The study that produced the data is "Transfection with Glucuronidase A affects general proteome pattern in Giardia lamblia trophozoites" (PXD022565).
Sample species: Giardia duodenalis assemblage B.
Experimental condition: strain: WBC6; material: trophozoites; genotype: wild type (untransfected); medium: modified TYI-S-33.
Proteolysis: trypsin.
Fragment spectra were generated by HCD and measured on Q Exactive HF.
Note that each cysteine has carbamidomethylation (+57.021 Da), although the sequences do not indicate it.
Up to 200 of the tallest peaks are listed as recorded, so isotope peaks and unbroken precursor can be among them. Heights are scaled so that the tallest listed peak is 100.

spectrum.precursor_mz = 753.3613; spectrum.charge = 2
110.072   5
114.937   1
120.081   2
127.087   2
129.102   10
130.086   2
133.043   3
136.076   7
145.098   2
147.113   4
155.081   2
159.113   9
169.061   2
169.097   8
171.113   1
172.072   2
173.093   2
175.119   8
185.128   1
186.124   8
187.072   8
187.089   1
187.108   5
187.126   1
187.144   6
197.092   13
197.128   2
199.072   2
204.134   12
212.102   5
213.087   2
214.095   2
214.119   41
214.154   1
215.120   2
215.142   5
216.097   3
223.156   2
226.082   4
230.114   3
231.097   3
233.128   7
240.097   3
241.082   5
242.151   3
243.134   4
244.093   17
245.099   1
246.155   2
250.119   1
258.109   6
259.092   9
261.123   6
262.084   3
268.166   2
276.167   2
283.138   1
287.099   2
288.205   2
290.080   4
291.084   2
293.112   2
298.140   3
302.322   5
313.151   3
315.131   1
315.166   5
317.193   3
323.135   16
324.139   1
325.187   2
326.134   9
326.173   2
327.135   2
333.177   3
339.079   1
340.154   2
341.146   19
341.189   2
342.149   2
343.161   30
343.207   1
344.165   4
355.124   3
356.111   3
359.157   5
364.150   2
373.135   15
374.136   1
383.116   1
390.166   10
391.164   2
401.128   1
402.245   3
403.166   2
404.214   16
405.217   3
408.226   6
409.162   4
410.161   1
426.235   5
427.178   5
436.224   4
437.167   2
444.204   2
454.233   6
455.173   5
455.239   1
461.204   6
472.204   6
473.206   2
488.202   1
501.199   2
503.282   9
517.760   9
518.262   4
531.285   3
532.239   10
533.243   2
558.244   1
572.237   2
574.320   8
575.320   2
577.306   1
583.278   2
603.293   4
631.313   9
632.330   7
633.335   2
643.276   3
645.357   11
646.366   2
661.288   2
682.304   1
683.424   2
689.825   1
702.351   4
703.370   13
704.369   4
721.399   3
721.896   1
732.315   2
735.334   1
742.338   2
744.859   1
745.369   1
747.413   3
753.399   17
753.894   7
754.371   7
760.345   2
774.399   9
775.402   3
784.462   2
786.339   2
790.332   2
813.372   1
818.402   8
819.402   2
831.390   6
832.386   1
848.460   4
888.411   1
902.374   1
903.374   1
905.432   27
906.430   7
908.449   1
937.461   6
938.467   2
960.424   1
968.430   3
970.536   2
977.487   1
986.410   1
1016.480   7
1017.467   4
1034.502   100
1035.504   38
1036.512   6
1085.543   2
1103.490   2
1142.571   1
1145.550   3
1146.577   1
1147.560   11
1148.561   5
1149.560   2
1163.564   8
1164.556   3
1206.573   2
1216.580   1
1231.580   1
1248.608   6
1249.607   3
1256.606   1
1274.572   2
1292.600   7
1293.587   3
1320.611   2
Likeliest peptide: VNEEPYEAAVAEGK (0.99)
Modified residues: none; Elemental formula: C65H100N16O25; Theoretical neutral mass: 1504.7046 Da; Cleavages seen: 12 of 13; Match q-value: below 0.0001; Stretches of unproven order: V1-N2
Ion assignments:
129.102 → y1-H2O
130.086 → y1-NH3
136.076 → immonium Y
147.113 → y1
169.061 → internal-EG-H2O
171.113 → internal-AV
186.124 → a2
187.072 → internal-EG
187.108 → y2-NH3
197.092 → b2-NH3
204.134 → y2
214.119 → b2
215.120 → b2+i
216.097 → internal-NE-CO
226.082 → internal-NE-H2O
231.097 → internal-EE-CO
233.128 → internal-PY-CO
240.097 → internal-AEG-H2O
241.082 → internal-EE-H2O
242.151 → internal-AAV
244.093 → internal-NE
245.099 → internal-NE+i
258.109 → internal-AEG
259.092 → internal-EE
261.123 → internal-PY
293.112 → internal-YE
315.166 → a3
326.134 → b3-NH3
327.135 → b3-NH3+i
333.177 → y3
343.161 → b3
344.165 → b3+i
355.124 → internal-NEE-H2O
364.150 → internal-YEA
373.135 → internal-NEE
374.136 → internal-NEE+i
390.166 → internal-EPY
404.214 → y4
405.217 → y4+i
455.173 → b4-NH3
461.204 → internal-PYEA
472.204 → b4
473.206 → b4+i
503.282 → y5
517.760 → y10^2
518.262 → y10^2+i
532.239 → internal-PYEAA
533.243 → internal-PYEAA+i
574.320 → y6
575.320 → y6+i
631.313 → internal-PYEAAV
645.357 → y7
646.366 → y7+i
732.315 → b6
774.399 → y8
775.402 → y8+i
937.461 → y9
938.467 → y9+i
986.410 → b9-NH3
1145.550 → y11-H2O
1163.564 → y11
1292.600 → y12
Likely co-fragmented peptide: SVNGDGETGLM[Oxidation]IAAR (2+), giving y1 175.119, y2 246.155, y3 317.193, y7 747.413, y8 848.460, y11 1149.560, y12 1206.573